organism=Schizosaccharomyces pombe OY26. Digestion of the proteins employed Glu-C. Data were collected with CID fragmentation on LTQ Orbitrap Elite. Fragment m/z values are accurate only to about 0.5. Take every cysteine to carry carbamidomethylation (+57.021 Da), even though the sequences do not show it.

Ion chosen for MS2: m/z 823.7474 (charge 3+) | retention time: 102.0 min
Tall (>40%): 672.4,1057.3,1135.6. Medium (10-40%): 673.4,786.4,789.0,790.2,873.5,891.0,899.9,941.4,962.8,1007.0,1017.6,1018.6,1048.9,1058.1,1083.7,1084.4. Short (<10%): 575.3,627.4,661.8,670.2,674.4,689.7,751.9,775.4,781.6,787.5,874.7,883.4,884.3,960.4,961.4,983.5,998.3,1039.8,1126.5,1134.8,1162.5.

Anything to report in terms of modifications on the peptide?
Negative.

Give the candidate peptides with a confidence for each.
1. SLGVTMDNFRFALGSSNPSALRE (near certain)

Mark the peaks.
575.3 -> y5, 672.4 -> y6, 786.4 -> y7, 873.5 -> y8, 960.4 -> y9, 1017.6 -> y10, 883.4 -> y16 2+, 941.4 -> y17 2+, 1057.3 -> y19 2+, 670.2 -> b12 2+, 899.9 -> b17 2+, 1083.7 -> b21 2+, 673.4 -> y6 iso1, 787.5 -> y7 iso1, 874.7 -> y8 iso1, 1018.6 -> y10 iso1

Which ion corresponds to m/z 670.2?
Ion: b12 2+. m/z: 670.2. Corresponds to the first 12 residues (SLGVTMDNFRFA), charge 2+.